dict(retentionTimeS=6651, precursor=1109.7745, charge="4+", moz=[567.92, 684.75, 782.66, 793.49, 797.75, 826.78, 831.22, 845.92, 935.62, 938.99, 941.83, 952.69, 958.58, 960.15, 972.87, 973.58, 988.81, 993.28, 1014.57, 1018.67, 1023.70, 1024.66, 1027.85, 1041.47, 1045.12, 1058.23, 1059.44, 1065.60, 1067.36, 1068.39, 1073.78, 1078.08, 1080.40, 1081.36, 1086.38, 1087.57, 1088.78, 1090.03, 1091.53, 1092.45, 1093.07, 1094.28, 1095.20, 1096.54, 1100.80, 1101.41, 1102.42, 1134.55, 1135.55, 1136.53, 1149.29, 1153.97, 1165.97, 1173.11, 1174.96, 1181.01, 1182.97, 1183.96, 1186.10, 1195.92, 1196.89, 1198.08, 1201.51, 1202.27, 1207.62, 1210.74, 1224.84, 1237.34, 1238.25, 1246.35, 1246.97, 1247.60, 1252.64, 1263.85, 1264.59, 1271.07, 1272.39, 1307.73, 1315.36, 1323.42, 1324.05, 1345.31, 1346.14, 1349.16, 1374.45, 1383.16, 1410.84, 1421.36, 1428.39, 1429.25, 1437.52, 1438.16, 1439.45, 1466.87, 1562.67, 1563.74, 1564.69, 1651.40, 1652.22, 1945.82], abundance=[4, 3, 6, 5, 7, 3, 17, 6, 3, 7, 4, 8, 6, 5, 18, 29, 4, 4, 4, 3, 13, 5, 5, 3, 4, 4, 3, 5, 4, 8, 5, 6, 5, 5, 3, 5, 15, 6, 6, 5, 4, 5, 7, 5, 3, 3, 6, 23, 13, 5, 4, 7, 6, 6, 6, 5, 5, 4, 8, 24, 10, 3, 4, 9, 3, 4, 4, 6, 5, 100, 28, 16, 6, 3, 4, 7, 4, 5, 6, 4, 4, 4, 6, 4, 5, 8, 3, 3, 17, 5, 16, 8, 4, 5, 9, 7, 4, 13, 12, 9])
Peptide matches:
#1 [TMT6plex]-SQ[Deamidated]DC[Nethylmaleimide]EALGESEWDLDK[TMT6plex]TPGC[Nethylmaleimide]PTTEPSDTAFLLDR (less likely, 35%)
Measured neutral mass: 4435.069 Da
Ions assigned: 1246.35 (b17++), 1195.92 (b16++), 1134.55 (y10), 972.87 (y17++), 1437.52 (b20++), 1135.55 (y10 M+1), 1023.70 (y18++), 1202.27 (y19++), 1562.67 (y14), 1563.74 (y14 M+1), 1102.42 (b7), 1466.87 (y23++)

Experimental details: Sample origin: Mus musculus. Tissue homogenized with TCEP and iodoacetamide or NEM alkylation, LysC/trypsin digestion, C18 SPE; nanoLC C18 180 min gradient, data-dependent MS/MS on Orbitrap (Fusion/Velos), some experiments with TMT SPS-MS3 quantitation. Protease: trypsin. Precursors were fragmented using CID; instrument: LTQ Orbitrap Velos. MS2 resolution: low (0.5 m/z tolerance).